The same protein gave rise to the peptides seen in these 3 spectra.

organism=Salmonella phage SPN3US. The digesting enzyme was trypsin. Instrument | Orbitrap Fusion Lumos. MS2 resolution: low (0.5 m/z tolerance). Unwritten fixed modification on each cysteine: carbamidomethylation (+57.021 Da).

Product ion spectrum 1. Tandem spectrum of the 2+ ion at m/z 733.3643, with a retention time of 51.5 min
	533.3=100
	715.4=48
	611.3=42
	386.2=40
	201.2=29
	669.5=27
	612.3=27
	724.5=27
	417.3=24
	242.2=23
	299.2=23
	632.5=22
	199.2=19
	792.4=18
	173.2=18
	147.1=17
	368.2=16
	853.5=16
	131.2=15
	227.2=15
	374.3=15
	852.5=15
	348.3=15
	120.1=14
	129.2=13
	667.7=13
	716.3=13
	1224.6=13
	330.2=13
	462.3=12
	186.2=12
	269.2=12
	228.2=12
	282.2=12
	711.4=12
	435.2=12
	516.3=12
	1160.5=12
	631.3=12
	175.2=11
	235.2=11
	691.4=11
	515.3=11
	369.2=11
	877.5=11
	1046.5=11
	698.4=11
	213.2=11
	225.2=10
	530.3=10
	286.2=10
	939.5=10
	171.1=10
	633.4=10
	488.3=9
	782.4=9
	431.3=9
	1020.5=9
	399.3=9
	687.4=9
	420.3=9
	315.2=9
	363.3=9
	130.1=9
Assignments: 147.1 = y1+ +K, 363.3 = y3+ +SE, 533.3 = y5+ +GL, 691.4 = y7+ +SA, 792.4 = y8+ +T, 1020.5 = y10+ +DL, 1224.6 = y12+ +GM[+15.9949], 242.2 = b2+ +LQ, 299.2 = b3+ +G, 129.2 = y1-H2O+, 515.3 = y5-H2O+, 516.3 = y5-NH3+, 225.2 = b2-NH3+, 282.2 = b3-NH3+, 724.5 = parent-H2O++
Peptide: LQGM[+15.9949]DLTSAGLSEK
Estimated probability: 0.99
Other possibilities: -

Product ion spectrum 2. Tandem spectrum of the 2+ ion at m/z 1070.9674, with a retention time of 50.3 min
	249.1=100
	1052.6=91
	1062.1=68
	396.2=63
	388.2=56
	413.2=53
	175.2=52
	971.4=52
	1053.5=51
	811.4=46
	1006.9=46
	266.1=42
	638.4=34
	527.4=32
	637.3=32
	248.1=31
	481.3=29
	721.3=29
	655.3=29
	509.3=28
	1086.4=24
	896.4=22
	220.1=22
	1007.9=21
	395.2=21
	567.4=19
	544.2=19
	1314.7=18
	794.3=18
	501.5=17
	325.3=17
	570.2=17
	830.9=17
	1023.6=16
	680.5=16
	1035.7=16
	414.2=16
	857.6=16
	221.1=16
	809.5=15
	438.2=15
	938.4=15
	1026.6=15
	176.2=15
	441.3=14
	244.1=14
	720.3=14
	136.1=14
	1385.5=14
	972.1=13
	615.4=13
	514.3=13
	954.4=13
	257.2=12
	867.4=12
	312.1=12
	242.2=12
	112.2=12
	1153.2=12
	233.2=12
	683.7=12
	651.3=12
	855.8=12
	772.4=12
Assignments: 175.2 = y1+ +R, 312.1 = y2+ +H, 811.4 = y6+, 971.4 = y7+ +C, 1086.4 = y8+ +D, 1385.5 = y11+ +AEV, 1006.9 = y16++, 266.1 = b2+ +QH, 413.2 = b3+ +F, 655.3 = b5+ +LE, 794.3 = y6-NH3+, 954.4 = y7-NH3+, 248.1 = b2-H2O+, 249.1 = b2-NH3+, 395.2 = b3-H2O+, 396.2 = b3-NH3+, 509.3 = b4-NH3+, 637.3 = b5-H2O+, 638.4 = b5-NH3+, 809.5 = b7-H2O+, 938.4 = b8-H2O+ or y15++, 1062.1 = parent-H2O++, 414.2 = b3+ isotope
Peptide: QHFLETAEVDCPQCNHR
Estimated probability: 0.99
Other possibilities: -

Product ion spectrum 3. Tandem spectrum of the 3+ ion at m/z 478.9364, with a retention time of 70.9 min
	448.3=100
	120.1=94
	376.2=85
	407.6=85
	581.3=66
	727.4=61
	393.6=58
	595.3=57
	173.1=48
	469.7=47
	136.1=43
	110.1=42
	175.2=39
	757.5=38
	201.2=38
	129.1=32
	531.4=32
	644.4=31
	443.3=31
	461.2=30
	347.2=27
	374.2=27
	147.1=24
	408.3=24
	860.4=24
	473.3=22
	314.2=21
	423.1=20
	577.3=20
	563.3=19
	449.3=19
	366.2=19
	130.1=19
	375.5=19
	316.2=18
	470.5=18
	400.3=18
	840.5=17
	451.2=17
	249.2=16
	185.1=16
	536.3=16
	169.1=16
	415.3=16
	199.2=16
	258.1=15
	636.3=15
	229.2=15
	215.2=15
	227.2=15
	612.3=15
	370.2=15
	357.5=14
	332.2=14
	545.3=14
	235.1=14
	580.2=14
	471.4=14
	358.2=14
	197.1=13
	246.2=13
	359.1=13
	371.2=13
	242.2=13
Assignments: 175.2 = y1+ +R, 246.2 = y2+ +A, 347.2 = y3+ +T, 448.3 = y4+ +T, 595.3 = y5+ +F, 242.2 = b2+ +KL, 370.2 = b3+ +Q, 727.4 = b6+ +ELD, 840.5 = b7+ +I, 577.3 = y5-H2O+, 120.1 = F immonium, 449.3 = y4+ isotope
Peptide: KLQELDIFTTAR
Estimated probability: 0.99
Other possibilities: -

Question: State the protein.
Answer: Putative SMC domain-containing protein (SPN3US_0186, G5DES9).

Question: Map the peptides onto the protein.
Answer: LQGMDLTSAGLSEK (374-387), QHFLETAEVDCPQCNHR (403-419), KLQELDIFTTAR (488-499).

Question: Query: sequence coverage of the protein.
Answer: Coverage 5% (43/836 residues).